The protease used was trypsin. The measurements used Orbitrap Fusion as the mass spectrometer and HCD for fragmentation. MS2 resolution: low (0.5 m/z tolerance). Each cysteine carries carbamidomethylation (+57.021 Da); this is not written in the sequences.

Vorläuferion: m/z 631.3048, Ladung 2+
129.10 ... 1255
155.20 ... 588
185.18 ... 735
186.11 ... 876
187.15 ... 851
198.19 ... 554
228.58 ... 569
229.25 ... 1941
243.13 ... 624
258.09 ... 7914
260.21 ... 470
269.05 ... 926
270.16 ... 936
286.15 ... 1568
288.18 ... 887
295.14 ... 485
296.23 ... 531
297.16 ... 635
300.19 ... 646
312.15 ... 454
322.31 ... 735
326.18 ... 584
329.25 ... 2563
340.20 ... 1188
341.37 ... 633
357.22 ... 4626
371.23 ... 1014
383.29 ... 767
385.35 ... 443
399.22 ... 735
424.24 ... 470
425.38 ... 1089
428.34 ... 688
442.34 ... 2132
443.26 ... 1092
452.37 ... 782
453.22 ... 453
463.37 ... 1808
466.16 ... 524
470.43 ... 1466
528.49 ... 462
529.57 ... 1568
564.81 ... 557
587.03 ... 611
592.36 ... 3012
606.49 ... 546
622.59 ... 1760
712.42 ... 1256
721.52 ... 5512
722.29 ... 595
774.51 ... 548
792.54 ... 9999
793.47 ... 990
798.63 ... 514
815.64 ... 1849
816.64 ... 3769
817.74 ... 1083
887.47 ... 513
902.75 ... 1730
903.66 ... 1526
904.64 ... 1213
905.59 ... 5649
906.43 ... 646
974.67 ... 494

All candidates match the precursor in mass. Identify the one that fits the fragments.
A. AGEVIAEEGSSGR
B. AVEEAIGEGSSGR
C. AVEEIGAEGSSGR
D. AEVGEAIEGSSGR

Choice A (AGEVIAEEGSSGR). Match counts for b and y ions: 11 for A, 4 for B, 4 for C and 7 for D.

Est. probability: 99%
Assignments: y8 = 792.54 | b3 = 258.09 | y9 = 905.59 | y7 = 721.52 | b4 = 357.22 | y6 = 592.36 | a4 = 329.25 | a5 = 442.34 | y5 = 463.37 | prec-18^2+ = 622.59 | b5 = 470.43 | b2 = 129.10 | y8 M+1 = 793.47 | b5-18 = 452.37 | y9 M+1 = 906.43 | y8-18 = 774.51 | y9-18 = 887.47